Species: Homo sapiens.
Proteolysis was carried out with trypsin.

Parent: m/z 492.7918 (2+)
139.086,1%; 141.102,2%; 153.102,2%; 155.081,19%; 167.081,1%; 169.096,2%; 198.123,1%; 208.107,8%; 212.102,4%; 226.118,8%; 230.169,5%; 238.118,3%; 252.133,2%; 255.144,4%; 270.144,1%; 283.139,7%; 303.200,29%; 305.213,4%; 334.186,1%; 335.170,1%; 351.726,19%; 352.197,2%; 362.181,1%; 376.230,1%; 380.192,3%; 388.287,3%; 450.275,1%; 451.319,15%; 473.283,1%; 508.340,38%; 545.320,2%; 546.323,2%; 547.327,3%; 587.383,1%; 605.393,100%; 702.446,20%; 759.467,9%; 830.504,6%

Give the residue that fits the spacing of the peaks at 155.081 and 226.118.
Gap 71.037: alanine (A), residue mass 71.037.

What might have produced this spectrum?
GPAGPPGK(tmtpro) (0.99)

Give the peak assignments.
605.393: y3, 508.340: y2, 702.446: y4, 155.081: b2, 351.726: y4++, 451.319: y1, 759.467: y5, 208.107: b3-H2O, 226.118: b3, 283.139: b4, 830.504: y6, 305.213: cleaved tag, 255.144: a4, 380.192: b5, 141.102: PA-CO internal, 352.197: a5, 169.096: PA internal, 252.133: GPP internal, 362.181: b5-H2O, 198.123: a3, 587.383: y3-H2O

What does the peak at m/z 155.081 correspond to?
The peak at m/z 155.081 is assigned to b2, which represents the first 2 residues (GP), charge 1+.

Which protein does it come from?
Collagen alpha-2(I) chain (COL1A2, P08123), residues 133 to 140.

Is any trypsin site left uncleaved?
Missed cleavages: none.

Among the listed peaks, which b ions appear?
b2, b3, b4 and b5.